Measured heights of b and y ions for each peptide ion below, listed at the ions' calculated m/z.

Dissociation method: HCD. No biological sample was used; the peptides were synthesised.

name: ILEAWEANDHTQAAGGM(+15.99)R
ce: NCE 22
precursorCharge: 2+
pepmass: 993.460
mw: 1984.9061
mzs: [175.119, 379.176, 427.255, 436.197, 507.234, 578.271, 622.775, 687.297, 706.330, 742.377, 780.336, 807.378, 815.855, 880.376, 944.437, 1042.484, 1059.464, 1173.507, 1179.543, 1244.544, 1280.591, 1373.586, 1408.649, 1479.686, 1550.723]
intensities: [21, 16, 22, 32, 27, 40, 17, 18, 27, 24, 50, 47, 100, 69, 60, 27, 38, 37, 26, 56, 23, 33, 36, 32, 39]
ion: ["y1", "y3", "b4", "y4", "y5", "y6", "y12++", "y13++", "y7", "b6", "y14++", "y8", "y15++", "y16++", "y9", "b9", "y10", "y11", "b10", "y12", "b11", "y13", "b12", "b13", "b14"]

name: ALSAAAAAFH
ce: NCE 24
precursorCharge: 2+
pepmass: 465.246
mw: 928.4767
mzs: [156.077, 185.128, 272.160, 294.150, 303.145, 329.669, 343.198, 373.185, 374.182, 414.235, 429.727, 445.219, 485.272, 516.257, 587.294, 658.331, 745.363]
intensities: [10, 48, 13, 3, 11, 1, 5, 10, 9, 6, 3, 19, 2, 31, 44, 21, 100]
ion: ["y1", "b2", "b3", "y6++", "y2", "y7++", "b4", "y8++", "y3", "b5", "y9++", "y4", "b6", "y5", "y6", "y7", "y8"]

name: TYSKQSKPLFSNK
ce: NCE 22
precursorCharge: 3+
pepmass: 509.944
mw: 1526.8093
mzs: [147.113, 265.118, 348.188, 352.150, 353.200, 412.219, 460.745, 480.245, 495.256, 517.287, 524.793, 588.840, 590.822, 608.340, 632.356, 634.338, 691.359, 695.336, 705.393, 713.888, 823.431]
intensities: [4, 27, 2, 3, 55, 20, 4, 2, 18, 3, 6, 6, 1, 4, 100, 1, 4, 4, 35, 6, 12]
ion: ["y1", "b2", "y3", "b3", "y6++", "b7++", "b8++", "b4", "y4", "b9++", "y9++", "y10++", "b10++", "y5", "y11++", "b11++", "b12++", "b6", "y6", "y12++", "b7"]

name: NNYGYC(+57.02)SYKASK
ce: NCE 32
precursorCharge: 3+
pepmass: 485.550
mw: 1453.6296
mzs: [147.113, 217.142, 229.093, 234.145, 298.674, 305.182, 342.190, 392.156, 422.205, 433.277, 449.178, 503.737, 532.247, 596.340, 611.253, 613.779, 670.801, 683.372, 843.403, 1006.466, 1063.488]
intensities: [24, 1, 39, 21, 3, 30, 8, 9, 73, 20, 1, 55, 100, 21, 2, 31, 2, 64, 68, 9, 18]
ion: ["y1", "y4++", "b2", "y2", "y5++", "y3", "y6++", "b3", "y7++", "y4", "b4", "y8++", "y9++", "y5", "b10++", "y10++", "y11++", "y6", "y7", "y8", "y9"]

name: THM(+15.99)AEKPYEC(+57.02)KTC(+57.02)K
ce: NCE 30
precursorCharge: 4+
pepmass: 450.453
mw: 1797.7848
mzs: [147.113, 239.114, 307.143, 348.662, 362.497, 386.149, 406.192, 408.191, 413.183, 457.186, 471.888, 487.724, 494.715, 520.900, 536.286, 543.241, 552.245, 566.586, 586.229, 607.289, 671.810, 696.317, 707.329, 714.324, 825.359, 988.423, 1085.475]
intensities: [18, 43, 13, 36, 24, 11, 3, 29, 5, 14, 4, 5, 17, 8, 10, 100, 7, 26, 16, 7, 3, 17, 7, 6, 17, 10, 3]
ion: ["y1", "b2", "y2", "y5++", "y8+++", "b3", "b7++", "y3", "y6++", "b4", "y11+++", "b8++", "y7++", "y12+++", "y4", "y8++", "b9++", "y13+++", "b5", "y9++", "y10++", "y5", "y11++", "b6", "y6", "y7", "y8"]

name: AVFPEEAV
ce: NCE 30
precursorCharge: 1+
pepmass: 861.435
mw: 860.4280
mzs: [118.086, 171.113, 189.123, 415.234, 447.209, 544.261, 673.319, 691.330, 744.356]
intensities: [5, 11, 3, 3, 3, 100, 8, 28, 6]
ion: ["y1", "b2", "y2", "b4", "y4", "y5", "b6", "y6", "b7"]

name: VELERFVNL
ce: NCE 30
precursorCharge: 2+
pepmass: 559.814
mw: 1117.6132
mzs: [132.102, 229.118, 246.145, 342.202, 345.213, 387.711, 437.245, 445.758, 494.267, 627.346, 648.383, 774.414, 777.425, 873.483, 890.509, 987.526, 1019.552]
intensities: [7, 72, 19, 3, 1, 3, 2, 2, 3, 7, 9, 15, 25, 45, 100, 16, 24]
ion: ["y1", "b2", "y2", "b3", "y3", "b6++", "b7++", "y7++", "b8++", "b5", "y5", "b6", "y6", "b7", "y7", "b8", "y8"]

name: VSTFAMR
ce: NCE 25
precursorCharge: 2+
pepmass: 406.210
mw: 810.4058
mzs: [175.119, 187.108, 262.636, 306.159, 313.160, 377.197, 524.265, 625.313, 712.345]
intensities: [8, 24, 10, 7, 6, 44, 57, 100, 96]
ion: ["y1", "b2", "y4++", "y2", "y5++", "y3", "y4", "y5", "y6"]

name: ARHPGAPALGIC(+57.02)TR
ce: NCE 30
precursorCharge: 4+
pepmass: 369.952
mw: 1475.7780
mzs: [175.119, 218.602, 228.146, 260.143, 275.144, 276.167, 295.662, 344.188, 365.204, 379.706, 436.197, 464.759, 519.279, 549.281, 590.316, 606.303, 758.406, 928.511]
intensities: [18, 5, 5, 19, 3, 17, 72, 41, 16, 76, 100, 12, 7, 15, 81, 55, 23, 5]
ion: ["y1", "y3++", "b2", "b5++", "y4++", "y2", "b6++", "b7++", "b3", "b8++", "y3", "b10++", "b5", "y4", "b6", "y5", "b8", "b10"]

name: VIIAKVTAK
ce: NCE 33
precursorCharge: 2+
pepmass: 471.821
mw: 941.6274
mzs: [147.113, 213.160, 218.150, 273.684, 309.203, 319.198, 326.244, 365.745, 418.266, 422.287, 525.376, 546.361, 617.398, 624.444, 730.482, 843.566]
intensities: [7, 39, 4, 1, 3, 17, 4, 22, 15, 16, 2, 18, 56, 2, 100, 9]
ion: ["y1", "b2", "y2", "y5++", "y6++", "y3", "b3", "y7++", "y4", "y8++", "b5", "y5", "y6", "b6", "y7", "y8"]

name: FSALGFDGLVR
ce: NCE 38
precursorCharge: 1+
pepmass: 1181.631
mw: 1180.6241
mzs: [175.119, 235.108, 274.187, 306.145, 387.271, 444.293, 476.250, 559.320, 706.388, 763.410, 876.494, 947.531, 1034.563]
intensities: [47, 8, 5, 11, 2, 100, 3, 3, 1, 3, 1, 2, 1]
ion: ["y1", "b2", "y2", "b3", "y3", "y4", "b5", "y5", "y6", "y7", "y8", "y9", "y10"]

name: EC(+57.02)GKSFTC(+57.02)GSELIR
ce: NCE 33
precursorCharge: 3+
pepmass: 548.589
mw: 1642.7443
mzs: [175.119, 288.203, 290.081, 309.184, 401.287, 417.711, 468.234, 530.330, 617.362, 649.332, 674.383, 677.843, 709.297, 757.858, 834.414, 935.461, 1082.530, 1169.562]
intensities: [18, 12, 4, 2, 29, 8, 1, 28, 33, 3, 100, 18, 2, 5, 43, 12, 5, 10]
ion: ["y1", "y2", "b2", "y5++", "y3", "y7++", "y8++", "y4", "y5", "y11++", "y6", "y12++", "b6", "y13++", "y7", "y8", "y9", "y10"]

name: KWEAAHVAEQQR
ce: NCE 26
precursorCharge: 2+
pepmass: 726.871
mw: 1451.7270
mzs: [175.119, 303.178, 315.182, 431.236, 434.225, 444.224, 469.744, 505.262, 515.261, 560.279, 569.784, 586.298, 631.316, 639.815, 662.823, 723.357, 730.384, 822.426, 867.443, 893.463, 938.480, 1009.517, 1022.505, 1138.560, 1150.564, 1278.623, 1324.639]
intensities: [7, 4, 10, 16, 5, 13, 1, 8, 12, 11, 24, 25, 50, 1, 100, 23, 39, 24, 62, 6, 32, 36, 8, 38, 2, 3, 10]
ion: ["y1", "y2", "b2", "y3", "y7++", "b3", "y8++", "y9++", "b4", "y4", "y10++", "b5", "y5", "b11++", "y11++", "b6", "y6", "b7", "y7", "b8", "y8", "y9", "b9", "y10", "b10", "b11", "y11"]

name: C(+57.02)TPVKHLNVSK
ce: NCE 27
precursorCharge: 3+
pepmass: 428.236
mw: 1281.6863
mzs: [147.113, 234.145, 262.086, 333.213, 349.203, 413.251, 447.256, 458.207, 462.785, 475.747, 511.311, 560.340, 561.835, 568.798, 697.399, 825.494, 924.562]
intensities: [8, 10, 19, 2, 8, 7, 9, 1, 6, 2, 100, 9, 7, 1, 16, 13, 2]
ion: ["y1", "y2", "b2", "y3", "y6++", "y7++", "y4", "b4", "y8++", "b8++", "y9++", "y5", "y10++", "b10++", "y6", "y7", "y8"]